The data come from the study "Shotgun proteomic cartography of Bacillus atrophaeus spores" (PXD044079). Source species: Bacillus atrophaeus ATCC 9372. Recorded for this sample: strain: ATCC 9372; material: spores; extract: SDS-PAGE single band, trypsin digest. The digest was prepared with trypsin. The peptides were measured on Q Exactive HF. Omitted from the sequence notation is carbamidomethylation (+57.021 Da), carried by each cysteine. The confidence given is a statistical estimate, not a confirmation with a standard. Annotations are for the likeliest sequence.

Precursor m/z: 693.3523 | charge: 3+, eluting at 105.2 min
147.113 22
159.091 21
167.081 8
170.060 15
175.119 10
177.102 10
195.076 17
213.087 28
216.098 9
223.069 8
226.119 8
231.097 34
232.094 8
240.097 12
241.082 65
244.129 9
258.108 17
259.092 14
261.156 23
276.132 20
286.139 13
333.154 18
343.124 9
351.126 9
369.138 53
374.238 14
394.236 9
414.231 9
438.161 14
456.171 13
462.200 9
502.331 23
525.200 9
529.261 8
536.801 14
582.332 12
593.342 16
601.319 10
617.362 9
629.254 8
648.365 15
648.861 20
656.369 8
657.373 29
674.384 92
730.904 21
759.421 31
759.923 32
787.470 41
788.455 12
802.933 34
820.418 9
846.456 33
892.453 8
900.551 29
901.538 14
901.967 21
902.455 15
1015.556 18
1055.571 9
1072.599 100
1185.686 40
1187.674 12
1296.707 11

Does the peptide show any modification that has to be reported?
No reportable modification.

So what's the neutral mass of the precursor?
It is 2077.035 Da, since (m/z − 1.00728) × 3 gives that value.

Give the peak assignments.
147.113 -> y1 +K, 261.156 -> y2 +N, 374.238 -> y3 +L, 502.331 -> y4 +K, 617.362 -> y5 +D, 674.384 -> y6 +G, 787.470 -> y7 +I, 394.236 -> y7(2+), 900.551 -> y8 +L, 1072.599 -> y10 +GD, 536.801 -> y10(2+), 1185.686 -> y11 +L, 593.342 -> y11(2+), 657.373 -> y12(2+) +Q, 730.904 -> y13(2+) +F, 759.421 -> y14(2+) +G, 802.933 -> y15(2+) +S, 846.456 -> y16(2+) +S, 259.092 -> b2 +EE, 244.129 -> y2-NH3, 656.369 -> y6-H2O, 1055.571 -> y10-NH3, 1296.707 -> y12-NH3, 648.365 -> y12-H2O(2+), 648.861 -> y12-NH3(2+), 901.967 -> y17-NH3(2+), 241.082 -> b2-H2O, 369.138 -> b3-H2O, 456.171 -> b4-H2O, 231.097 -> a2, 216.098 -> internal QS, 232.094 -> internal SSG, 240.097 -> internal EQ-H2O, 258.108 -> internal EQ, 276.132 -> internal FQ, 286.139 -> internal LGD, 333.154 -> internal GFQ, 414.231 -> internal IGDK, 759.923 -> y14(2+) isotope

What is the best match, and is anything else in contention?
EEQSSGFQLGDLIGDKLNK
Estimated probability: 0.99

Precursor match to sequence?
The mass error is +1.1 ppm, as the calculated m/z is 693.3515.

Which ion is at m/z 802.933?
The identity of the m/z 802.933 peak is y15(2+): the last 15 residues (SGFQLGDLIGDKLNK), charge 2+.

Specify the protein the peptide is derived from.
30S ribosomal protein S1 (rpsA, A0ABN3ZBF6), residues 362 to 380.